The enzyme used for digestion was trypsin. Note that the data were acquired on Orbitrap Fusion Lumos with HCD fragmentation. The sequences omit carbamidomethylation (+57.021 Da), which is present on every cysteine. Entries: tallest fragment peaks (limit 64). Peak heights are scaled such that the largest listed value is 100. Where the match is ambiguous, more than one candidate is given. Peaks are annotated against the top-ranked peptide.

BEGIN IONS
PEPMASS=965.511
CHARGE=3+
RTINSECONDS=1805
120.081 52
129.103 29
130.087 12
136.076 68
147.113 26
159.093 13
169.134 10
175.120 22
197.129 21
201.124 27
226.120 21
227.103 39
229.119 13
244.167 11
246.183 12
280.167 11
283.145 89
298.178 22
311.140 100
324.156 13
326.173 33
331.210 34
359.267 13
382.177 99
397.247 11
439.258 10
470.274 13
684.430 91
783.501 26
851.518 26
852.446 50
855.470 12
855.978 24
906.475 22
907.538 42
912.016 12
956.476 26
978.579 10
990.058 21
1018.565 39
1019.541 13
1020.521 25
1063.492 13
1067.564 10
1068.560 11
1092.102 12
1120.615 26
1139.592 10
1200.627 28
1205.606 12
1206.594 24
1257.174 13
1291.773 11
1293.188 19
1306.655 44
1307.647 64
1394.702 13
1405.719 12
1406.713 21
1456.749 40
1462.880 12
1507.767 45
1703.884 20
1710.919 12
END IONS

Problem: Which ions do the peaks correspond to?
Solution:
| m/z | ion |
|---|---|
| 147.113 | y1 +K |
| 246.183 | y2 +V |
| 359.267 | y3 +L |
| 684.430 | y6 +PLD |
| 783.501 | y7 +V |
| 1462.880 | y14 |
| 855.470 | y16^2 +SC |
| 912.016 | y17^2 +L |
| 990.058 | y19^2 +GV |
| 1018.565 | y20^2 +G |
| 1092.102 | y21^2 +F |
| 1120.615 | y22^2 +G |
| 1200.627 | y23^2 +C |
| 1257.174 | y24^2 +L |
| 311.140 | b2 +FY |
| 382.177 | b3 +A |
| 129.103 | y1-H2O |
| 130.087 | y1-NH3 |
| 283.145 | a2 |
| 169.134 | internal VP-CO |
| 197.129 | internal VP |
| 201.124 | internal LS |
| 229.119 | internal LD |
| 326.173 | internal PLD |
| 439.258 | internal PLDL |
| 120.081 | immonium F |
| 136.076 | immonium Y |

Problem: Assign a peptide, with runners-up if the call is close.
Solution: FYALCGFGGVLSCGLTHTAVVPLDLVK (99%)

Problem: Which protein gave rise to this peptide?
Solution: Solute carrier family 25 member 3 (A0A8D0I1J1), residues 108 to 134; the same sequence is also encoded elsewhere (other genes: 5).